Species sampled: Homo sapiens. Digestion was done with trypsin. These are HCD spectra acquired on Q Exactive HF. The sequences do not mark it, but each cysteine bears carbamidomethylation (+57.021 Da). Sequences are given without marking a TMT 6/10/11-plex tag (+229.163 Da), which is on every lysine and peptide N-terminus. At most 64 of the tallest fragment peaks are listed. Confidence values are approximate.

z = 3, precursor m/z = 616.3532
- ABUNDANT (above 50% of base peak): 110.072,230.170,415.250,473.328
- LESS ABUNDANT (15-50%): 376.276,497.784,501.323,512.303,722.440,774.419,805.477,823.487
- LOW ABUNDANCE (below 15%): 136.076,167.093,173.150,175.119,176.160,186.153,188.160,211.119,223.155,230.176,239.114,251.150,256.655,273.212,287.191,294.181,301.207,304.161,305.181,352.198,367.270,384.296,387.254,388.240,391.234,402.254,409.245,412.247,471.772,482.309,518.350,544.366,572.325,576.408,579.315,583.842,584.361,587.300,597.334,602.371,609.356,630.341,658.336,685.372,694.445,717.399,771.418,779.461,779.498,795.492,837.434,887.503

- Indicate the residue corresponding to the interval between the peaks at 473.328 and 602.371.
  The difference is 129.043, which corresponds to glutamate (E), residue mass 129.043.

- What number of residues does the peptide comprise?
  13 residues.

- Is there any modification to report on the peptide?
  The answer is no.

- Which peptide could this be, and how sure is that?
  {"ANPPITHLGDEPK": "99%"}

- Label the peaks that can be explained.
  110.07 (immonium H); 415.25 (b2); 230.17 (tag ion); 473.33 (y2); 823.49 (b6); 722.44 (b5); 376.28 (y1); 774.42 (y5); 512.30 (b3); 805.48 (b6-H2O); 584.36 (y3-H2O); 694.45 (a5); 602.37 (y3); 301.21 (b1); 887.50 (y6); 223.16 (internal-HL-CO); 273.21 (a1); 239.11 (internal-TH); 211.12 (internal-TH-CO); 251.15 (internal-HL); 387.25 (a2); 352.20 (internal-ITH); 471.77 (b7-H2O²⁺); 409.25 (internal-PPIT); 795.49 (a6); 717.40 (y4); 609.36 (b4)